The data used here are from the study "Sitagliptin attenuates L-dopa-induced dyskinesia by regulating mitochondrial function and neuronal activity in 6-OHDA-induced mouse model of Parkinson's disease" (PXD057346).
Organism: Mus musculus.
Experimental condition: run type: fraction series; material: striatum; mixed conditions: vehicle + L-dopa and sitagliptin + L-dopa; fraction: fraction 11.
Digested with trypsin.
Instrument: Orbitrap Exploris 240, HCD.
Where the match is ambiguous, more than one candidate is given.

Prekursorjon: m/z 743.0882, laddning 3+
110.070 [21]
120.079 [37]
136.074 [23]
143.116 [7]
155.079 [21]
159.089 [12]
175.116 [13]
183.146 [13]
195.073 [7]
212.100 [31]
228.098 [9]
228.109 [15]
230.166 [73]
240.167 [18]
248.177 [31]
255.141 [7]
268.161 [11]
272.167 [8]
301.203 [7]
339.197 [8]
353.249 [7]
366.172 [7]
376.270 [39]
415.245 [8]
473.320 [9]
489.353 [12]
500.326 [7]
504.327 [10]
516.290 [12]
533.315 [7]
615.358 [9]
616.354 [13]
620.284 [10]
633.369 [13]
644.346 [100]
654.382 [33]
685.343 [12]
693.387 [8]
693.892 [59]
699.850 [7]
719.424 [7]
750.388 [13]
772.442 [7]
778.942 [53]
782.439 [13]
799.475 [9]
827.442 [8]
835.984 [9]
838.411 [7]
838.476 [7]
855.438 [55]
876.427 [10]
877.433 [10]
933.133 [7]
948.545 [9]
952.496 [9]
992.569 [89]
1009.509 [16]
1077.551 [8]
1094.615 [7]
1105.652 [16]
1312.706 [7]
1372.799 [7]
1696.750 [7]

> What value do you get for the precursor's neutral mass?
That works out to 2226.243 Da: (m/z − 1.00728) × 3.

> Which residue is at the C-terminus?
R = arginine.

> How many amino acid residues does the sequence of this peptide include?
19 residues long.

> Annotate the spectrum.
175.12 (y1) | 272.17 (y2) | 654.38 (y6) | 782.44 (y7) | 992.57 (y9) | 1105.65 (y10) | 1372.80 (y13) | 415.25 (b2) | 516.29 (b3) | 644.35 (b4) | 855.44 (b6) | 952.50 (b7) | 1009.51 (b8) | 255.14 (y2-NH3) | 838.41 (b6-NH3) | 616.35 (a4) | 827.44 (a6) | 268.16 (internal PGI) | 339.20 (internal PIQ) | 366.17 (internal PNPG) | 230.17 (intact tag)

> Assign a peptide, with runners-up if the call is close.
[TMT6plex]-GQTQPNPGILPIQPALTPR
Certainty: secure

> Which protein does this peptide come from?
AP2-associated protein kinase 1 (Aak1, Q3UHJ0), residues 373 to 391.

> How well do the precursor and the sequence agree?
From the calculated m/z, 743.0969, an error of -11.6 ppm follows.

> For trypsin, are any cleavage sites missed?
No missed cleavages.

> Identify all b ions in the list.
b2, b3, b4, b6, b7 and b8.